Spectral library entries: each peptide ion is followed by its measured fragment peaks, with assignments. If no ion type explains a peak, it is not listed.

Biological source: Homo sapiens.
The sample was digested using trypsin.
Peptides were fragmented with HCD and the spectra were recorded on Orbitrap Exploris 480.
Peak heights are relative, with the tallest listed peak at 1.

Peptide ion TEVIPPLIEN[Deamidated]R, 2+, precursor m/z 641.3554
839.461, 1.00 y(7)+
330.166, 0.59 b(3)+
231.098, 0.58 b(2)+
420.235, 0.49 y(7)++
952.546, 0.13 y(8)+
1051.614, 0.11 y(9)+
742.409, 0.10 y(6)+
203.103, 0.10 a(2)+
443.250, 0.06 b(4)+
821.452, 0.05 y(7)-H2O+
290.146, 0.04 y(2)+
371.708, 0.04 y(6)++
175.119, 0.03 y(1)+
183.149, 0.03 int(IP-CO)
185.165, 0.03 int(VI-CO)
211.144, 0.03 int(IP)
415.255, 0.03 a(4)+
822.438, 0.02 y(7)-NH3+
201.123, 0.02 int(EV-CO)
665.351, 0.02 int(PPLIEN[Deamidated])
213.160, 0.02 int(VI)
645.356, 0.02 y(5)+
419.189, 0.01 y(3)+
229.119, 0.01 int(EV)
425.240, 0.01 b(4)-H2O+
272.135, 0.01 y(2)-H2O+
532.272, 0.01 y(4)+
How sure: 0.99